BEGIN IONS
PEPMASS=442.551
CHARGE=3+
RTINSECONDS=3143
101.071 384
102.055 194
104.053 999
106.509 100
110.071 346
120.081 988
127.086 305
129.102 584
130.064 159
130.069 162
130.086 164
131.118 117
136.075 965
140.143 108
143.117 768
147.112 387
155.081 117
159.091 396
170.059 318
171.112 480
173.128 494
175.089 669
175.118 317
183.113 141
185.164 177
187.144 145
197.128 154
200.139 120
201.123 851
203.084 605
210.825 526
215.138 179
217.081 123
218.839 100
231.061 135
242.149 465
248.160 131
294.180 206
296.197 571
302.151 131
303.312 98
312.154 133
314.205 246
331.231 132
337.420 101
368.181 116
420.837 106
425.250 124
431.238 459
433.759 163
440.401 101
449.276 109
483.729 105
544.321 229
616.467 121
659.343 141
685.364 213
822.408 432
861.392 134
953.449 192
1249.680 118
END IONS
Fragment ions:
147.112  y1
294.180  y2
431.238  y3
544.321  y4
659.343  y5
822.408  y6
953.449  y7
203.084  b2
302.151  b3
129.102  y1-H2O
130.086  y1-NH3
175.089  a2
242.149  int AVA
104.053  immonium M
110.071  immonium H
120.081  immonium F
136.075  immonium Y
Rank 1: MAVAMYDIHFK - 0.99
Modified residues: none; Monoisotopic mass: 1324.6308 Da; Bonds covered: 9 of 10; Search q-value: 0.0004; Precursor neutral mass: 1324.631 Da; Order not shown by the fragments: M1-A2

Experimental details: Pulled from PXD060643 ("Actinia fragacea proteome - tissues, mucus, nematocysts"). Origin (species): Actinia fragacea. Experimental condition: material: nematocysts; extract: SDT buffer protein extract, trypsin digest. The peptides come from proteins digested with trypsin. Instrument | Q Exactive HF.